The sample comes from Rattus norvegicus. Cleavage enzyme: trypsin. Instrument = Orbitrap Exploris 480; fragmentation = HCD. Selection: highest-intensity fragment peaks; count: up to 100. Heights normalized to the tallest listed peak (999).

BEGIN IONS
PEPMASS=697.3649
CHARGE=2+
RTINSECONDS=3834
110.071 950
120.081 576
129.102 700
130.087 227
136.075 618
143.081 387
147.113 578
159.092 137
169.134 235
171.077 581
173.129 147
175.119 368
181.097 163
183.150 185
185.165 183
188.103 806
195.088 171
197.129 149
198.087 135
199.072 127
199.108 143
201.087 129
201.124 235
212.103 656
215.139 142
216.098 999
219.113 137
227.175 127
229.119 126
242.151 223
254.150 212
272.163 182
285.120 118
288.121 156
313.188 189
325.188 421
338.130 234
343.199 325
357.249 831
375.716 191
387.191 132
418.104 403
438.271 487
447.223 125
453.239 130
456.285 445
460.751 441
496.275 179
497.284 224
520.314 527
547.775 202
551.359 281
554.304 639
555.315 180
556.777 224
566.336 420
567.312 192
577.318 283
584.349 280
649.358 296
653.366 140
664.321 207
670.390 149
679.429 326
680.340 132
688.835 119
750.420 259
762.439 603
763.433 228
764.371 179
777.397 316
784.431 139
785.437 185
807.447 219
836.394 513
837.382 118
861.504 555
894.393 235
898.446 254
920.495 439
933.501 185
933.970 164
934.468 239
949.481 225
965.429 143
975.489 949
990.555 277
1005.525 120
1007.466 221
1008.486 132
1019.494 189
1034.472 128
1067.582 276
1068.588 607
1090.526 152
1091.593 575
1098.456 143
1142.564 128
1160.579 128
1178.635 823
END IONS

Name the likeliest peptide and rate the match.
NTSTEVLEYPIK
Confidence: near certain

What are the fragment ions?
* 147.113 = y1
* 357.249 = y3
* 520.314 = y4
* 649.358 = y5
* 762.439 = y6
* 861.504 = y7
* 990.555 = y8
* 1091.593 = y9
* 1178.635 = y10
* 216.098 = b2
* 129.102 = y1-H2O
* 130.087 = y1-NH3
* 198.087 = b2-H2O
* 199.072 = b2-NH3
* 285.120 = b3-H2O
* 188.103 = a2
* 136.075 = immonium Y

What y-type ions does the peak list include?
y1, y3, y4, y5, y6, y7, y8, y9 and y10.

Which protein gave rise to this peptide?
Ras and Rab interactor 3 (Rin3, A0A0G2K0G9), residues 111 to 122.

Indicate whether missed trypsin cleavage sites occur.
No missed cleavages.

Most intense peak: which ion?
It is b2 at m/z 216.098: the first 2 residues (NT), charge 1+.